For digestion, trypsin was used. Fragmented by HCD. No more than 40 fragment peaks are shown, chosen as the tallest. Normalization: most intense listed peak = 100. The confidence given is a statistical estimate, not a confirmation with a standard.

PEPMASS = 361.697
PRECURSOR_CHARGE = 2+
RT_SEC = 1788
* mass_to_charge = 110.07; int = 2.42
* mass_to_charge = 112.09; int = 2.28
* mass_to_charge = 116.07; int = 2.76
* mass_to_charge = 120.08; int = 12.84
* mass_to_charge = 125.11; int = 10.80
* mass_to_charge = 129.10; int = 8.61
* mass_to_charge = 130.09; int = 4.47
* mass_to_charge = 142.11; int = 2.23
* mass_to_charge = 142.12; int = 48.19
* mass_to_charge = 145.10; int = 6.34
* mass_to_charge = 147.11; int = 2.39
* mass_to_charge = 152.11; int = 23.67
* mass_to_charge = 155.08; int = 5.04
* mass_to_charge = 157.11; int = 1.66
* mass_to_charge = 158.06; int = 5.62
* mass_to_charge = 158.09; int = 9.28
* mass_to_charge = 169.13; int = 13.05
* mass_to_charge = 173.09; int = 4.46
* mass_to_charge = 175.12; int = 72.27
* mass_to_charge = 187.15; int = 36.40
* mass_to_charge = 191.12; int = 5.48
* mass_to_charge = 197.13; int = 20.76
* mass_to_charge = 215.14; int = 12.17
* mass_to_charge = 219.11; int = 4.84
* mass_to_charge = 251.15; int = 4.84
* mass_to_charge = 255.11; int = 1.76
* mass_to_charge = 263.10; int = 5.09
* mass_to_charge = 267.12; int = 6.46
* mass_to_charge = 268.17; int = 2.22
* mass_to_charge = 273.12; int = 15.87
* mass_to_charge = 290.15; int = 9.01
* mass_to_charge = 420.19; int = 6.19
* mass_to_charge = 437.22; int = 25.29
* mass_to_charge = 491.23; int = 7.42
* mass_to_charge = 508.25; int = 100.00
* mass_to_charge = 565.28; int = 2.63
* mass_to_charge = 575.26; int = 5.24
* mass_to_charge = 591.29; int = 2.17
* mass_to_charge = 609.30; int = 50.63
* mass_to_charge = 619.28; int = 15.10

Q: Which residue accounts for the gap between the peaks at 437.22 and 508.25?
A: The two peaks differ by 71.03; this matches alanine (A), residue mass 71.04.

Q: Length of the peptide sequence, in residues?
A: Number of residues: 6.

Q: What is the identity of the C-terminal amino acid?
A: Arginine (R).

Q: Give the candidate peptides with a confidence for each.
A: LTAFDR
Conf.: 0.99
Could also be: nothing close

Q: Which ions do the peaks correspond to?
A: 175.12 -> y1; 290.15 -> y2; 437.22 -> y3; 508.25 -> y4; 609.30 -> y5; 215.14 -> b2; 157.11 -> y1-18; 158.09 -> y1-17; 273.12 -> y2-17; 420.19 -> y3-17; 491.23 -> y4-17; 591.29 -> y5-18; 197.13 -> b2-18; 268.17 -> b3-18; 187.15 -> a2; 145.10 -> internal TA-28; 155.08 -> internal TA-18; 173.09 -> internal TA; 191.12 -> internal AF-28; 219.11 -> internal AF; 263.10 -> internal FD; 112.09 -> R-17 immonium; 120.08 -> F immonium

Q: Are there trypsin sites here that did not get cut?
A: None present.

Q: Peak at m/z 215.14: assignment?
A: m/z 215.14: b2, the first 2 residues (LT), charge 1+.